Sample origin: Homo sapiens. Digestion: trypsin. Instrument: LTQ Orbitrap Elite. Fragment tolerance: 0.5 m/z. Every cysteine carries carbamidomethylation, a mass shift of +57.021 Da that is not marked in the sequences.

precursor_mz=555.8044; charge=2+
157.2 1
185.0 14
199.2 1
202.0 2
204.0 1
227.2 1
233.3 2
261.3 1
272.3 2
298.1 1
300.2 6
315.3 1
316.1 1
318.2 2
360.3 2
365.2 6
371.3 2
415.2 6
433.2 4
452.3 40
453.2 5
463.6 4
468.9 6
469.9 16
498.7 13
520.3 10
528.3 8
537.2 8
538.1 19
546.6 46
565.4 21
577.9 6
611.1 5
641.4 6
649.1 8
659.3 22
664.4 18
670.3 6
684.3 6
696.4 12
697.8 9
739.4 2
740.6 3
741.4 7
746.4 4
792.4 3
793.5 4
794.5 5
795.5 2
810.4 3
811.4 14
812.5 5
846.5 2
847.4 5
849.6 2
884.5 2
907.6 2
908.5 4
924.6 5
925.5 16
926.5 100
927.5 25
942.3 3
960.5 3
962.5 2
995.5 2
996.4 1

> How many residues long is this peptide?
The peptide has 10 residues.

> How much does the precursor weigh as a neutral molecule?
1109.594 Da, calculated as (m/z − 1.00728) × 2.

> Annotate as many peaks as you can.
157.2 is a2, 185.0 is b2, 272.3 is a3, 300.2 is b3, 365.2 is y3, 415.2 is b4, 452.3 is y4, 453.2 is y4+i, 520.3 is y9(2+), 528.3 is b5-H2O, 546.6 is prec-H2O(2+), 565.4 is y5, 641.4 is b6-H2O, 659.3 is b6, 696.4 is y6, 746.4 is b7, 793.5 is y7-H2O, 794.5 is y7-NH3, 795.5 is y7-NH3+i, 811.4 is y7, 812.5 is y7+i, 847.4 is b8, 908.5 is y8-H2O, 926.5 is y8, 927.5 is y8+i, 960.5 is b9

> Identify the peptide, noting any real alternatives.
ALDDMISTLK[Label:2H(4)]
Est. probability: 99%
Competing matches: none